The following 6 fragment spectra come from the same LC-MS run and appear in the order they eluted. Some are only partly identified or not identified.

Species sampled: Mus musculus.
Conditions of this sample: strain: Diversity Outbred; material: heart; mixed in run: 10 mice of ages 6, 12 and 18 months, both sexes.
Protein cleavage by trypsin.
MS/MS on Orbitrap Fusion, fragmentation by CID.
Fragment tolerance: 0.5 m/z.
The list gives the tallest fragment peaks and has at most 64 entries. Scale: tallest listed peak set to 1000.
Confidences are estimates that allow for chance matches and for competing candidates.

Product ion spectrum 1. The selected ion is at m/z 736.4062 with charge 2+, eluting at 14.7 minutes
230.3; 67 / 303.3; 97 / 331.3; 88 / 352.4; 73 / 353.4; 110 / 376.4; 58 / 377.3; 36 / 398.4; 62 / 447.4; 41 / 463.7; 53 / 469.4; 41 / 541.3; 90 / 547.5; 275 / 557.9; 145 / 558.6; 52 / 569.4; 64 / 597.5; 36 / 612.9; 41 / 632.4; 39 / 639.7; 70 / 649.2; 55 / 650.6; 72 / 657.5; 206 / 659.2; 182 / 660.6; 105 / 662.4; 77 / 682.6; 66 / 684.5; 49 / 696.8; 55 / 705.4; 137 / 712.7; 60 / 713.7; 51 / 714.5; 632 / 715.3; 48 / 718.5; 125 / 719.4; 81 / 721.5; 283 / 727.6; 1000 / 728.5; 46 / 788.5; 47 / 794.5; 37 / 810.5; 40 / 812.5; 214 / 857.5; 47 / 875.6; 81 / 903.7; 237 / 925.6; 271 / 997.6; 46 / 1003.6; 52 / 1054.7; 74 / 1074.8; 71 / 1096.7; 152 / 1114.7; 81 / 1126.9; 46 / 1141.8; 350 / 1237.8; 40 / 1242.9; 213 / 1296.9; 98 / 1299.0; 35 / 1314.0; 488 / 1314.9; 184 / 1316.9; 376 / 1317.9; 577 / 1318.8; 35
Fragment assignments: none made
Plausible peptides: none found
Precursor neutral mass: 1470.798 Da

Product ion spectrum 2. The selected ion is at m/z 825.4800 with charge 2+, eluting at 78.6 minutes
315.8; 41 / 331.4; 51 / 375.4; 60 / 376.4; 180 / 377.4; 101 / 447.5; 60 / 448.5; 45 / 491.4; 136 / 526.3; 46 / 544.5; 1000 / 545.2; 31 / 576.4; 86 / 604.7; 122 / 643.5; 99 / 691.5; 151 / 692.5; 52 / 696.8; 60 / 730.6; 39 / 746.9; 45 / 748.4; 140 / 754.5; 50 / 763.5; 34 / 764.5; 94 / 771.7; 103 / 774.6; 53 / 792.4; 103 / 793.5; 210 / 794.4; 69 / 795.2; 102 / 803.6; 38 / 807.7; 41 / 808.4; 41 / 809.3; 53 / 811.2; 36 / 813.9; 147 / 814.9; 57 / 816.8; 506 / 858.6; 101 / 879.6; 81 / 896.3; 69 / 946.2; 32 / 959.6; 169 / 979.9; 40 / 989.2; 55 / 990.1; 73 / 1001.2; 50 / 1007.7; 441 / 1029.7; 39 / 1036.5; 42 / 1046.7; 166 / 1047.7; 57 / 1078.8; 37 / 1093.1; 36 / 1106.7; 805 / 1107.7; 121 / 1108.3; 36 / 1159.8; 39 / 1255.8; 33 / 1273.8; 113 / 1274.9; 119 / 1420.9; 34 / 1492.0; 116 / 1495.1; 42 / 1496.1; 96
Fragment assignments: y1+ (376.4), b1+ (377.4), y2+ (447.5), b2+ (491.4), y3+ (544.5), a3+ (576.4), y4+ (643.5), b4+ (691.5), b4+ isotope (692.5), y5-NH3+ (754.5), a5+ (764.5), y5+ (771.7), b5-H2O+ (774.6), b5+ (792.4), p-H2O++ (816.8), y6+ (858.6), b6+ (879.6), y7+ (959.6), b7+ (1007.7), y8-NH3+ (1029.7), y8+ (1046.7), y8+ isotope (1047.7), a8+ (1078.8), b8+ (1106.7), b8+ isotope (1107.7), y9+ (1159.8), y10-H2O+ (1255.8), y10+ (1273.8), b10+ (1274.9)
Plausible peptides: {"(tmt)-FNLSTSQVPAK(tmt)": 0.99}
Monoisotopic mass: 1648.9554 Da; Intensity explained: 70%; From protein: Carnitine O-acetyltransferase (Crat, P47934); Residues: 549-559; Precursor neutral mass: 1648.945 Da

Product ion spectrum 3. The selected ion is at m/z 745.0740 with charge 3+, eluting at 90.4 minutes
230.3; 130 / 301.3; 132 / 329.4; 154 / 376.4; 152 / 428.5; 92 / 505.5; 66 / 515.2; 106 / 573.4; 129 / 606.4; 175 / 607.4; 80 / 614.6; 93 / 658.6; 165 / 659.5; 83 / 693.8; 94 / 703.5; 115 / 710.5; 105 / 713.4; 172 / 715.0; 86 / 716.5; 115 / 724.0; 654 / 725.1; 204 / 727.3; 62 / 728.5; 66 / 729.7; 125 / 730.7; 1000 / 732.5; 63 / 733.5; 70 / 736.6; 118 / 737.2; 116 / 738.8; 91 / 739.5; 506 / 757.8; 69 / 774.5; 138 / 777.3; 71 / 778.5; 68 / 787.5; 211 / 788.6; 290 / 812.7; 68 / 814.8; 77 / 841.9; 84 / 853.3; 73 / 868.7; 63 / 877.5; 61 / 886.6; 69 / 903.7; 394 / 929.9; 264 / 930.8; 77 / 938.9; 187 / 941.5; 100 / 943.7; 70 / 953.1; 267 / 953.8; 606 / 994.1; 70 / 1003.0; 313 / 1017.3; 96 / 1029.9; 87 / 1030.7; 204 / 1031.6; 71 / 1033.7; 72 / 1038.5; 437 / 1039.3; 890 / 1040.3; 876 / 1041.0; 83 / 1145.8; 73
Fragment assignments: none made
Plausible peptides: no confident match
Precursor neutral mass: 2232.200 Da

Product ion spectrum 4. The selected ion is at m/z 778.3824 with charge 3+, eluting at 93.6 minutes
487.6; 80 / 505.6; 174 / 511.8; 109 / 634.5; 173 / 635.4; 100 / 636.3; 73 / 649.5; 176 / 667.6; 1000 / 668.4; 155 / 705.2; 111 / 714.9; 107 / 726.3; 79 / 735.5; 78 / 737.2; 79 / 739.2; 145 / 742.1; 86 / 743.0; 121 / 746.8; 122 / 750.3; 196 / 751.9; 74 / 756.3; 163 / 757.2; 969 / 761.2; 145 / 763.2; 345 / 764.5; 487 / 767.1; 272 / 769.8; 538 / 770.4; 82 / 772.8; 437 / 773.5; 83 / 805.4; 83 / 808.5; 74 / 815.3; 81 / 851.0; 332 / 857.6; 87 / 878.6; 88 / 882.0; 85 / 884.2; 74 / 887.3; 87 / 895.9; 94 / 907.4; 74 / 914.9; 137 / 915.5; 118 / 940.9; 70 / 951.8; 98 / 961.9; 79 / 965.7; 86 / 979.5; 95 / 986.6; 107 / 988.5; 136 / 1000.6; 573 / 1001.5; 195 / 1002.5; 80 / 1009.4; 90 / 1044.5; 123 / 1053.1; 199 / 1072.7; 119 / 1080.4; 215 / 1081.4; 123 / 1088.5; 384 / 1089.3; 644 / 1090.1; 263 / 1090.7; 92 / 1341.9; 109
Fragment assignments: none made
Plausible peptides: not identified
Precursor neutral mass: 2332.125 Da

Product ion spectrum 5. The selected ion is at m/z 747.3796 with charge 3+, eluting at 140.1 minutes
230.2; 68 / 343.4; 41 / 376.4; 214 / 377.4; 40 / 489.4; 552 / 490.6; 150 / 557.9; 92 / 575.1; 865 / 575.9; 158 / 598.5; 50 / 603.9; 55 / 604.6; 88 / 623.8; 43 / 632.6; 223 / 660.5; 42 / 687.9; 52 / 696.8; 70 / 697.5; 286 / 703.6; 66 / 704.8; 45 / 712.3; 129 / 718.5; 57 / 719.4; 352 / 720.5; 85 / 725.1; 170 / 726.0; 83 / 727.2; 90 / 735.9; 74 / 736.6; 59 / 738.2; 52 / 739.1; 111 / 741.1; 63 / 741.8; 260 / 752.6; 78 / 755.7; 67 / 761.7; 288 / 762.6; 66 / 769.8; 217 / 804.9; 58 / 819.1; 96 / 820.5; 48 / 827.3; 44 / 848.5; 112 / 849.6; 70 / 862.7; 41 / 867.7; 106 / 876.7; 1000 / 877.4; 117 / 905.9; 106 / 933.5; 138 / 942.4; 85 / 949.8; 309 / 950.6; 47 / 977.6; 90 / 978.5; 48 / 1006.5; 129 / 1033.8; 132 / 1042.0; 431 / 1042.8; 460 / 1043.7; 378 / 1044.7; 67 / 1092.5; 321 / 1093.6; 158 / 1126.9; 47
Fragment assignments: b1+ (343.4), y1+ (376.4), y1+ isotope (377.4), y2+ or a3+ (489.4), b8++ (557.9), y3+ or b4+ (604.6), y8++ (632.6), y4+ (703.6), b5+ (719.4), b5+ isotope (720.5), p-H2O+++ (741.8), y10++ (761.7), b11++ (769.8), y11++ or b12++ (819.1), a6+ (820.5), b6+ (848.5), y12++ (862.7), b13-H2O++ (867.7), b13++ (876.7), y13++ (905.9), y14++ (949.8), b7+ (977.6), b7+ isotope (978.5), y7+ (1126.9)
Plausible peptides: {"(tmt)-LSSSDEEDFLYVDIK(tmt) with a sodium ion in place of a proton (+21.982 Da); the site is not settled": 0.90}
From protein: Murinoglobulin-1 (Mug1, P28665); Residues: 94-108; Precursor neutral mass: 2239.117 Da

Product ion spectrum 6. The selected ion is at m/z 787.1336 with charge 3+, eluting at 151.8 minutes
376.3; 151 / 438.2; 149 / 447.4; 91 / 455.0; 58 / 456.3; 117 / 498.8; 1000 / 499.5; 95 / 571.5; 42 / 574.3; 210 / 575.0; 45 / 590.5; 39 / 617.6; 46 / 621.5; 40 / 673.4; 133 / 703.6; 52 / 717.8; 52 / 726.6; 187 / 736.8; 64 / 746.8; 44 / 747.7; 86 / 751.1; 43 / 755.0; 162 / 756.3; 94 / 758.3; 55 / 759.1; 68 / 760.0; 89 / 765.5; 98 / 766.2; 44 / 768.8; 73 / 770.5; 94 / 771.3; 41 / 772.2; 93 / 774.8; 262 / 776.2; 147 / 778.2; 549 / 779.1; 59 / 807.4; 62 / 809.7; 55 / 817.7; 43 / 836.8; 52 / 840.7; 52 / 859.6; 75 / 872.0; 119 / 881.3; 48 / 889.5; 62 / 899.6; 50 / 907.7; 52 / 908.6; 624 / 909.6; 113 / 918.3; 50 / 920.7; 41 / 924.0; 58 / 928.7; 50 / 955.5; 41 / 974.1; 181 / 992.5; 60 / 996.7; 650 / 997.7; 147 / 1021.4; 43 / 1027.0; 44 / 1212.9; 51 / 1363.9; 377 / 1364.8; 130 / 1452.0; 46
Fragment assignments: y1+ (376.3), y7++ (498.8), b10++ (574.3), y3+ (590.5), b12-H2O++ (673.4), y4+ (703.6), y12++ (726.6), b14-H2O++ (770.5), y13++ (776.2), b6+ (809.7), y6+ (899.6), b7+ (908.6), b7+ isotope (909.6), b18++ (992.5), y7+ (996.7), y7+ isotope (997.7), y9+ (1212.9), b12+ (1363.9), b12+ isotope (1364.8), y12+ (1452.0)
Plausible peptides: {"(tmt)-PLLQGAVPAASEPPVLDVK(tmt)": 0.90}
Monoisotopic mass: 2358.3928 Da; Intensity explained: 54%; From protein: Cytochrome b-c1 complex subunit Rieske, mitochondrial (Uqcrfs1, Q9CR68); Residues: 28-46; Precursor neutral mass: 2358.379 Da